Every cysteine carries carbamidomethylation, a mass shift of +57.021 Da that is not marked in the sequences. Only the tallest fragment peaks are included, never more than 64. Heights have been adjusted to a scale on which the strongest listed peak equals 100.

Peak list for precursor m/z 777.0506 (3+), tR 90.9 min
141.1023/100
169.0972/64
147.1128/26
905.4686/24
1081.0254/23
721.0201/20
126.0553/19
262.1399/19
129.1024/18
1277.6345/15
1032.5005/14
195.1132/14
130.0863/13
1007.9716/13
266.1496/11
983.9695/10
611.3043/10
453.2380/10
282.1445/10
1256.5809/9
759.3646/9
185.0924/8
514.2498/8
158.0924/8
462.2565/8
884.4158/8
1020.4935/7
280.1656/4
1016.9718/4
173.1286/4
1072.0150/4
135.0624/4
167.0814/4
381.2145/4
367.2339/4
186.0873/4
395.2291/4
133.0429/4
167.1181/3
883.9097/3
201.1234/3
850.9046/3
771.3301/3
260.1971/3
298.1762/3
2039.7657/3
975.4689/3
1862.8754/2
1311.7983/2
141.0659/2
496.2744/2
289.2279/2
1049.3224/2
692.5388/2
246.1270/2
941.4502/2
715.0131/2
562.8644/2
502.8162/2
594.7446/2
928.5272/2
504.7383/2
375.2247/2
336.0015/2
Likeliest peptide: APPPSLTDCIGTVDSRAESIDK (confidence 0.99)
Chemical formula: C97H161N27O37S
Monoisotopic mass: 2328.1267 Da
Intensity explained: 79%
Protein match: Charged multivesicular body protein 5 (Chmp5, Q9D7S9)
Residues: 12-33
Protein's organism: Mus musculus
Matched peaks: y1 147.1128 | y2 262.1399 | y3 375.2247 | y4 462.2565 | y8 905.4686 | y8^2 453.2380 | y9 1020.4935 | y12 1277.6345 | y16^2 883.9097 | y18^2 983.9695 | y19^2 1032.5005 | y20^2 1081.0254 | y20^3 721.0201 | b2 169.0972 | b3 266.1496 | y1-H2O 129.1024 | y1-NH3 130.0863 | y17-NH3 1862.8754 | y18-NH3^2 975.4689 | y20-H2O^2 1072.0150 | a2 141.1023 | int PS-H2O 167.0814 | int PP-CO 167.1181 | int SL-CO 173.1286 | int PS 185.0924 | int PP 195.1132 | int SL 201.1234 | int PSL-H2O 280.1656 | int PPS 282.1445 | int PSL 298.1762 | int PPSL 395.2291 | int PPSLT 496.2744 | int PSLTD 514.2498 | int PPSLTD 611.3043 | imm C(cam) 133.0429

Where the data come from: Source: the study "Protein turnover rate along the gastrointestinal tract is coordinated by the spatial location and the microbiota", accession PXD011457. The sample material stems from Mus musculus. The sample: fraction: SAX fraction pH 11. Protein digestion was performed with trypsin. Fragmentation: HCD.